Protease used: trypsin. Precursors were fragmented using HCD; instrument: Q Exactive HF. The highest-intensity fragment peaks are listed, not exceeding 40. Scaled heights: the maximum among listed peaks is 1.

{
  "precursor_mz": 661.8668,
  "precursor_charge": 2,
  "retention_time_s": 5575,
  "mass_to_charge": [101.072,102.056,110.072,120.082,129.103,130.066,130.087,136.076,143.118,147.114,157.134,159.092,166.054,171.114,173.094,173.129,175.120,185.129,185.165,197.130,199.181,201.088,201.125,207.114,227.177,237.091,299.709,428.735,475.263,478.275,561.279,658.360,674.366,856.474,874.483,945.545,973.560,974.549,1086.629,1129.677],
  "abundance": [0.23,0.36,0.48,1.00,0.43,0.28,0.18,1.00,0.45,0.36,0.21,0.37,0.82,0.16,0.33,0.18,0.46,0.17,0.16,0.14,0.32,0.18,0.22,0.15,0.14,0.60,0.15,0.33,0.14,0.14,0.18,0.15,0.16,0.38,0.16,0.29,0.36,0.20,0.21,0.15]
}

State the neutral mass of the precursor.
The m/z less the proton mass (1.00728), all multiplied by 2, is 1321.719 Da.

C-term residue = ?
The residue is methionine (M).

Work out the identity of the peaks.
166.054 [y1 +M[Oxidation]]; 237.091 [y2 +A]; 561.279 [b5]; 674.366 [b6 +I]; 874.483 [b8 +IS]; 973.560 [b9 +V]; 1086.629 [b10 +L]; 102.056 [y1-64]; 173.094 [y2-64]; 856.474 [b8-18]; 428.735 [b8-18(2+)]; 478.275 [b9-18(2+)]; 120.082 [F immonium]

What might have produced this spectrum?
1. RFAADIISVLAM[Oxidation] (99%)

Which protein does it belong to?
26S proteasome non-ATPase regulatory subunit 2 (PSMD2, Q13200), residues 120 to 131.

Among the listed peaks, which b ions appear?
b5, b6, b8, b9 and b10.